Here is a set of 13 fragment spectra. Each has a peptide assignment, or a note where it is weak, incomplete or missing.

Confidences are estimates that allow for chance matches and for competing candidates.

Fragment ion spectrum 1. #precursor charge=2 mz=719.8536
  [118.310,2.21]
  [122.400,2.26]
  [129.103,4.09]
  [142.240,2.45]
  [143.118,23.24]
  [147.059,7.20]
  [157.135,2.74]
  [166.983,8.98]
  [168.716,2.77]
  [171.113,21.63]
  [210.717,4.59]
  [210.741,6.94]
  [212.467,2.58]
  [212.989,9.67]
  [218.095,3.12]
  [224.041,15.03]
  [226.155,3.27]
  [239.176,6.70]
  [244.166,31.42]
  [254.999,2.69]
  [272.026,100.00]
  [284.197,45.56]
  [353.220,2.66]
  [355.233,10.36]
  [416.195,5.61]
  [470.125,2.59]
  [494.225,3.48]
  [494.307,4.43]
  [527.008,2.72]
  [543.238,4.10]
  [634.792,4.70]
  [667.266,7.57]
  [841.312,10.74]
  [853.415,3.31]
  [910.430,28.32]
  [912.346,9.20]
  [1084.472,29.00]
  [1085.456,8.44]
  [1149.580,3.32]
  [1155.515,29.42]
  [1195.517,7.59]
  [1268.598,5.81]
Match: GIIAC[+71.0371]GDDEHLPK
Est. probability: 0.90
Alternative assignments: nothing close
Precursor neutral mass: 1437.693 Da
Peak assignments: 129.103: y(1)-18, 143.118: a(2), 171.113: b(2), 226.155: y(2)-18, 244.166: y(2), 284.197: b(3), 355.233: b(4), 416.195: internal IAC[+71.0371]G, 494.307: y(4), 634.792: y(11)^2+, 853.415: y(7), 910.430: y(8), 1084.472: y(9), 1155.515: y(10), 1268.598: y(11)

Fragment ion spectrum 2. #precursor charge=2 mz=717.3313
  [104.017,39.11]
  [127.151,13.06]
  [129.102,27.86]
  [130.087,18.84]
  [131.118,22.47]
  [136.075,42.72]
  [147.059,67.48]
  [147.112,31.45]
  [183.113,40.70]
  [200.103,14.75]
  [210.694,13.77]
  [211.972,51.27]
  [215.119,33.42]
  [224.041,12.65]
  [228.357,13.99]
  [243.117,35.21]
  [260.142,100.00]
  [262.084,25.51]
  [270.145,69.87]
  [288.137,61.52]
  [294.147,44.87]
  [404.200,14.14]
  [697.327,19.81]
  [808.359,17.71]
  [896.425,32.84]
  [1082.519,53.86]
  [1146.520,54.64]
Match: IC[+71.0371]SYAQGFAQM[+15.9949]K
Est. probability: 0.90
Alternative assignments: nothing close
Precursor neutral mass: 1432.648 Da
Peak assignments: 129.102: y(1)-18, 130.087: y(1)-17, 136.075: imm Y, 147.112: y(1), 200.103: internal AQ, 260.142: a(2), 262.084: internal C[+71.0371]S, 288.137: b(2), 294.147: y(2), 697.327: y(6), 808.359: y(7)-17, 896.425: y(8), 1082.519: y(10)-64, 1146.520: y(10)

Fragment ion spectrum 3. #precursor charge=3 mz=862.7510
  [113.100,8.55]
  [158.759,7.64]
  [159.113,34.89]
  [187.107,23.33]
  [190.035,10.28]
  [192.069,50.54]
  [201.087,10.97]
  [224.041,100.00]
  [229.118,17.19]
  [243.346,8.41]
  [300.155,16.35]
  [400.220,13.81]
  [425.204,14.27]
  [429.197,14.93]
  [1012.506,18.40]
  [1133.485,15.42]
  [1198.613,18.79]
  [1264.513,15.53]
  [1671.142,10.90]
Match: SVPNLKEDNIVIMDQNSTYYDK
Est. probability: 0.60
Alternative assignments: none of these (0.40)
Precursor neutral mass: 2585.231 Da
Peak assignments: 159.113: a(2), 187.107: b(2), 425.204: y(3), 1133.485: y(9), 1264.513: y(10)

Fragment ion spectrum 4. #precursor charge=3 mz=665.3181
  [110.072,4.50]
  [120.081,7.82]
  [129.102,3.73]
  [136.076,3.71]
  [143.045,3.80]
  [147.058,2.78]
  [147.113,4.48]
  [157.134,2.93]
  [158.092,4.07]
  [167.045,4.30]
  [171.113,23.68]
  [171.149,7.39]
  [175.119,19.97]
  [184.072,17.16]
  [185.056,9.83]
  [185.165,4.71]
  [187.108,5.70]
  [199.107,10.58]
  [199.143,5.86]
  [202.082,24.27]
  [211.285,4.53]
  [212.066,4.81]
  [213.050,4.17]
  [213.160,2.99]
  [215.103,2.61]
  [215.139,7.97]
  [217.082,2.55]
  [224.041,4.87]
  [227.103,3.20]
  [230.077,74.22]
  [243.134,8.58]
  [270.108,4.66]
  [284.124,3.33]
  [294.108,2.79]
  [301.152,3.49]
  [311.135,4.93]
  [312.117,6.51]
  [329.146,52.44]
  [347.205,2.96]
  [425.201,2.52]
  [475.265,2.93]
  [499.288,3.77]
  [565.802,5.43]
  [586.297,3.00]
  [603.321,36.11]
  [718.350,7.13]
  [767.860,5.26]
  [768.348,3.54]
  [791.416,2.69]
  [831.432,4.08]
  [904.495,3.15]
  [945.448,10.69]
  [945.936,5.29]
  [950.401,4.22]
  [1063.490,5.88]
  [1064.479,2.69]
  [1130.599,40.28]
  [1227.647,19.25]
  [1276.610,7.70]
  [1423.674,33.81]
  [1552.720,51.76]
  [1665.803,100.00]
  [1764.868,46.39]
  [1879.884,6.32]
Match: NDVLEFC[+71.0371]RDLDQQTAR
Est. probability: 0.90
Alternative assignments: nothing close
Precursor neutral mass: 1992.932 Da
Peak assignments: 120.081: imm F, 158.092: y(1)-17, 175.119: y(1), 185.165: internal VL-28, 187.108: internal DV-28, 202.082: a(2), 212.066: b(2)-18, 213.050: b(2)-17, 213.160: internal VL, 215.103: internal DV, 215.139: internal LE-28, 230.077: b(2), 243.134: internal LE, 301.152: a(3), 311.135: b(3)-18, 312.117: b(3)-17, 329.146: b(3), 347.205: y(3), 425.201: b(4)-17, 475.265: y(4), 586.297: y(5)-17, 603.321: y(5), 767.860: y(12)-18^2+, 768.348: y(12)-17^2+, 831.432: y(7), 1276.610: b(10), 1423.674: y(11), 1552.720: y(12), 1665.803: y(13), 1764.868: y(14), 1879.884: y(15)

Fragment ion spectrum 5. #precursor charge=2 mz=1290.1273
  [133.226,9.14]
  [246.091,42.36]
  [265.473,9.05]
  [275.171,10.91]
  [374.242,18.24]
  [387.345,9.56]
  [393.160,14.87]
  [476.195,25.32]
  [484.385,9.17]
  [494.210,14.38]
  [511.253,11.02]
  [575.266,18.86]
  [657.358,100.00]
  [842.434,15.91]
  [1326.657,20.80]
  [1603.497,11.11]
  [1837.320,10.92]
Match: C[+71.0371]AFTVMTDSLLDQLQNAPADVQK
Est. probability: 0.90
Alternative assignments: nothing close
Precursor neutral mass: 2578.240 Da
Peak assignments: 246.091: b(2), 275.171: y(2), 374.242: y(3), 393.160: b(3), 476.195: b(4)-18, 494.210: b(4), 511.253: internal PADVQ, 575.266: b(5)-18, 657.358: y(6), 842.434: y(8), 1326.657: y(12)

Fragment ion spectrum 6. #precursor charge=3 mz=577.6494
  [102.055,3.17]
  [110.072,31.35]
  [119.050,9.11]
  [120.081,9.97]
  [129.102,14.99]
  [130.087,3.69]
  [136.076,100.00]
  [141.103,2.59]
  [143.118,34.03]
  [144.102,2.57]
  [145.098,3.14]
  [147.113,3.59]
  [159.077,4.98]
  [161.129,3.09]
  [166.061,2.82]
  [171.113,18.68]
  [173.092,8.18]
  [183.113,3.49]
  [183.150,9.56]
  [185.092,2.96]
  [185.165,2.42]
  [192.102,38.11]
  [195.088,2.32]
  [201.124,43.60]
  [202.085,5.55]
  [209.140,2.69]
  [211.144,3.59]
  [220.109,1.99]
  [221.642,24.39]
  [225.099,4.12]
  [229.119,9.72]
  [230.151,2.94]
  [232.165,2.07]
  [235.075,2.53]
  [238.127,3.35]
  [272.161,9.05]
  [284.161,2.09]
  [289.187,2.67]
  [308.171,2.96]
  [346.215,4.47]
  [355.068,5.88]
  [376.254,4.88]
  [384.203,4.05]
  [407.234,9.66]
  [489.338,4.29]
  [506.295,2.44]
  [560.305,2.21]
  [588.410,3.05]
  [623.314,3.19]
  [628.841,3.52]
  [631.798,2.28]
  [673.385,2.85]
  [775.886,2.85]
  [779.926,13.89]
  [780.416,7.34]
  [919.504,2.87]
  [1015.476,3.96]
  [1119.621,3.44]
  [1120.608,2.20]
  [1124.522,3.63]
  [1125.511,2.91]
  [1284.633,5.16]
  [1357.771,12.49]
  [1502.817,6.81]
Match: DLFVHSIDSEVITKK
Est. probability: 0.99
Alternative assignments: nothing close
Chemical formula: C78H127N19O25
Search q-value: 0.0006
Precursor neutral mass: 1729.926 Da
Peak assignments: 102.055: imm E, 110.072: imm H, 120.081: imm F, 129.102: y(1)-18, 130.087: y(1)-17, 147.113: y(1), 201.124: a(2), 229.119: b(2), 376.254: y(3), 384.203: internal FVH, 489.338: y(4), 588.410: y(5), 628.841: y(11)^2+, 919.504: y(8), 1119.621: y(10), 1125.511: b(10)-18, 1502.817: y(13)

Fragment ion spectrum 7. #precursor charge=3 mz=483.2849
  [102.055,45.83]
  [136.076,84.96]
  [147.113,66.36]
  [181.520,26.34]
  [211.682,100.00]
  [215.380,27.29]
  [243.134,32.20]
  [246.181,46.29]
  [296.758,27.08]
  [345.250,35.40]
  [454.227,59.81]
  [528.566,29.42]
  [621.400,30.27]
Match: ETIAGLLELYVVK
Est. probability: 0.90
Alternative assignments: nothing close
Chemical formula: C68H114N14O20
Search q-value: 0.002
Precursor neutral mass: 1446.833 Da
Peak assignments: 102.055: a(1), 136.076: imm Y, 147.113: y(1), 243.134: internal LE, 246.181: y(2), 345.250: y(3), 454.227: b(5)-18, 621.400: y(5)

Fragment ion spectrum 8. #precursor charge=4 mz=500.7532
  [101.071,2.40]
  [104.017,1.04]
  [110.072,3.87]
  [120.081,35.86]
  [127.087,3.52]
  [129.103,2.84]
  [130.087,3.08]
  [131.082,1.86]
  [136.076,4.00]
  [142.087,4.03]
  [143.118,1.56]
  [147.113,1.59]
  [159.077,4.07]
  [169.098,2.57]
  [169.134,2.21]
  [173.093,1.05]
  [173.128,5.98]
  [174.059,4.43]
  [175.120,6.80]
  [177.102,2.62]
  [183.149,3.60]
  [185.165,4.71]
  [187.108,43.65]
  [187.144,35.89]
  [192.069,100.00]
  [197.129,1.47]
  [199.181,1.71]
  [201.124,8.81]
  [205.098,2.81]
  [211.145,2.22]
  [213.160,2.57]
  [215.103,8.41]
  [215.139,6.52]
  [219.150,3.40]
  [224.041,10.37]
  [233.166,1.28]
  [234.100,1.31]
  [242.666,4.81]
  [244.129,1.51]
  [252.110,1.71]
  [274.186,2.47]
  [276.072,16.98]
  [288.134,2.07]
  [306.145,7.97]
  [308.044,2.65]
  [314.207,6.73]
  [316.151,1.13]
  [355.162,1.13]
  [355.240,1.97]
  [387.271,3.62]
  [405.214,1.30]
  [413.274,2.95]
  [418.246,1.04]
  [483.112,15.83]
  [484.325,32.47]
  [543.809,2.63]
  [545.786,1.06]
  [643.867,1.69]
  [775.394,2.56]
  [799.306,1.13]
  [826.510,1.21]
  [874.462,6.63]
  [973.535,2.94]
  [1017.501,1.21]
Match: DVTGFVLGGHGDDM(+15.99)VPLVR
Est. probability: 0.90
Alternative assignments: nothing close
Chemical formula: C87H138N24O28S
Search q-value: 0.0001
Precursor neutral mass: 1998.984 Da
Peak assignments: 110.072: imm H, 120.081: imm F, 175.120: y(1), 187.108: a(2), 215.103: b(2), 242.666: y(4)^2+, 252.110: internal GGH, 274.186: y(2), 288.134: internal TGF-18, 306.145: internal TGF, 316.151: b(3), 355.162: b(4)-18, 387.271: y(3), 405.214: internal VTGF, 484.325: y(4), 1017.501: y(9)

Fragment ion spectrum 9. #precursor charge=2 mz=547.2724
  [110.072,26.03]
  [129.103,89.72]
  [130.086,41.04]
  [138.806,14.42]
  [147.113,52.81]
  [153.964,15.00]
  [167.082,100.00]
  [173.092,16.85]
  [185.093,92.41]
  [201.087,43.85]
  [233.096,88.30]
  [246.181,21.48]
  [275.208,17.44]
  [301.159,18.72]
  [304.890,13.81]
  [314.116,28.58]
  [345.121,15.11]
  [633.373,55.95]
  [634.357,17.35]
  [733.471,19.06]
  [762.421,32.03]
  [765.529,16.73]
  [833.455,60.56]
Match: EMAEAC[+71.0371]IKK
Est. probability: 0.90
Alternative assignments: nothing close
Precursor neutral mass: 1092.530 Da
Peak assignments: 129.103: y(1)-18, 130.086: y(1)-17, 147.113: y(1), 173.092: internal AE-28, 201.087: internal AE, 233.096: a(2), 275.208: y(2), 314.116: b(3)-18, 633.373: y(5), 762.421: y(6), 833.455: y(7)

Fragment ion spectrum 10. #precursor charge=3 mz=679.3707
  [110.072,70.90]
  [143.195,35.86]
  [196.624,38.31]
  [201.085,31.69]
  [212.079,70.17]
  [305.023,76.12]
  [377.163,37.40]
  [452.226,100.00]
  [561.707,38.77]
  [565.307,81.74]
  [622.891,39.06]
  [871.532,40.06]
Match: HSNIILTDAAENVIIDGLK
Est. probability: 0.60
Alternative assignments: none of these (0.40)
Precursor neutral mass: 2035.090 Da
Peak assignments: 110.072: imm H, 201.085: internal AE, 452.226: b(4), 565.307: b(5), 871.532: y(8)

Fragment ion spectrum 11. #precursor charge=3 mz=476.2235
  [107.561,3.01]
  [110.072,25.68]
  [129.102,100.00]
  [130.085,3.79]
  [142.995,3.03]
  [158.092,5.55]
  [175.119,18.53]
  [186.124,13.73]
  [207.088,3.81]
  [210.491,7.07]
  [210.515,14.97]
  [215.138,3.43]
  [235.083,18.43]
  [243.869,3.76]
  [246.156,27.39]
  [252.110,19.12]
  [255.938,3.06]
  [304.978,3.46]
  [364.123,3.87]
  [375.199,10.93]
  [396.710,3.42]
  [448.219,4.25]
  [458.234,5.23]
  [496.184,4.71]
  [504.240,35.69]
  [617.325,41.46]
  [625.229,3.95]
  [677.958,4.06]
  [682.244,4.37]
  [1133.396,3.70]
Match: NHEDEGKLEEAR
Est. probability: 0.99
Alternative assignments: nothing close
Chemical formula: C57H91N19O24
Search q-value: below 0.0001
Precursor neutral mass: 1425.649 Da
Peak assignments: 110.072: imm H, 158.092: y(1)-17, 175.119: y(1), 186.124: internal GK, 235.083: b(2)-17, 246.156: y(2), 252.110: b(2), 364.123: b(3)-17, 375.199: y(3), 496.184: b(4), 504.240: y(4), 617.325: y(5), 625.229: b(5), 682.244: b(6)

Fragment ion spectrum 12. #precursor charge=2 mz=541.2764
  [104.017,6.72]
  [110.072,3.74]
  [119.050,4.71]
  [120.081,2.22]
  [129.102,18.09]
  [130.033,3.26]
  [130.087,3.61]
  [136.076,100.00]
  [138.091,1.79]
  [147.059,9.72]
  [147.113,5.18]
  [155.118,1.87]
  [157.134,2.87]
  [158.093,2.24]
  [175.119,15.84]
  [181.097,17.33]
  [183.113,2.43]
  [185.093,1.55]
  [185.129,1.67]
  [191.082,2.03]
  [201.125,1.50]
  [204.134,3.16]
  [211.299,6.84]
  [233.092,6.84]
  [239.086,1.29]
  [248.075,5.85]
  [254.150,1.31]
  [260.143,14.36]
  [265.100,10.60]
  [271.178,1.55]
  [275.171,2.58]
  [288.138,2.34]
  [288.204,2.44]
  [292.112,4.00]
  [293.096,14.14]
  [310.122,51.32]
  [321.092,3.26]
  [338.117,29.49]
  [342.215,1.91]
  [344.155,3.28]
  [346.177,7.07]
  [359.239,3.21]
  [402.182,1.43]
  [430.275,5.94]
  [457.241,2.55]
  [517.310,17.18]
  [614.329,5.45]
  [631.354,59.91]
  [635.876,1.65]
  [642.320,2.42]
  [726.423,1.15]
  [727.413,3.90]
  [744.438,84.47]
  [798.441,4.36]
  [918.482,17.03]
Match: YC[+71.0371]INSAALR
Est. probability: 0.90
Alternative assignments: nothing close
Precursor neutral mass: 1080.538 Da
Peak assignments: 136.076: imm Y, 157.134: internal AL-28, 158.093: y(1)-17, 175.119: y(1), 185.129: internal AL, 260.143: internal C[+71.0371]I-28, 271.178: y(2)-17, 288.138: internal C[+71.0371]I, 288.204: y(2), 310.122: a(2), 338.117: b(2), 342.215: y(3)-17, 344.155: internal NSAA, 359.239: y(3), 402.182: internal C[+71.0371]IN, 430.275: y(4), 517.310: y(5), 614.329: y(6)-17, 631.354: y(6), 726.423: y(7)-18, 727.413: y(7)-17, 744.438: y(7), 918.482: y(8)

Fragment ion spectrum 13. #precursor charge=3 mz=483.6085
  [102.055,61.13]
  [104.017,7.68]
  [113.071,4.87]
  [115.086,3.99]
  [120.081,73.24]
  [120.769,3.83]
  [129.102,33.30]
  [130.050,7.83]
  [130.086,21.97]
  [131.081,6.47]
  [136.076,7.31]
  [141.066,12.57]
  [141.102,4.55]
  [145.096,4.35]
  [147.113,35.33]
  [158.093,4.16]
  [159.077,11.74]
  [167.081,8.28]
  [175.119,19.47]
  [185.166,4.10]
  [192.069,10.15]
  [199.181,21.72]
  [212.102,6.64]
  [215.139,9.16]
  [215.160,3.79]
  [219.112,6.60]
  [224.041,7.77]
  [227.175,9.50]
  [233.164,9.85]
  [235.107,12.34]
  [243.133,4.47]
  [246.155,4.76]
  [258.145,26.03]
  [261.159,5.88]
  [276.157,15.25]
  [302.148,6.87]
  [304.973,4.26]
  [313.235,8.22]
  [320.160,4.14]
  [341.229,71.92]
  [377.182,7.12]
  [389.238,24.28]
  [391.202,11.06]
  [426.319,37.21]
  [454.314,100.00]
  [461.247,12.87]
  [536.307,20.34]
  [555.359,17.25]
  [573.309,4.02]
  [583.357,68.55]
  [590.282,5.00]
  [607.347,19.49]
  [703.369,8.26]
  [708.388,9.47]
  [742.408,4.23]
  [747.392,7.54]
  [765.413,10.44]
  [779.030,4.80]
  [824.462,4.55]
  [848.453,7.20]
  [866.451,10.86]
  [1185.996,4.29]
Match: RLALETGTAFIEK
Est. probability: 0.99
Alternative assignments: nothing close
Chemical formula: C65H109N17O20
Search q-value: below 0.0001
Precursor neutral mass: 1447.804 Da
Peak assignments: 102.055: imm E, 120.081: imm F, 129.102: y(1)-18, 130.086: y(1)-17, 131.081: internal TG-28, 141.066: internal TG-18, 147.113: y(1), 159.077: internal TG, 215.139: internal LE-28, 219.112: internal AF, 233.164: internal FI-28, 243.133: internal LE, 258.145: y(2)-18, 261.159: internal FI, 276.157: y(2), 302.148: internal TAF-18, 313.235: a(3), 320.160: internal TAF, 341.229: b(3), 377.182: internal GTAF, 389.238: y(3), 426.319: a(4), 454.314: b(4), 536.307: y(4), 555.359: a(5), 583.357: b(5), 607.347: y(5), 708.388: y(6), 747.392: y(7)-18, 765.413: y(7), 824.462: b(8)-18, 848.453: y(8)-18, 866.451: y(8)

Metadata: Sampled organism(s): Bacillus subtilis subsp. subtilis str. 168. Proteins were cut into peptides with trypsin. MS instrument: Q Exactive.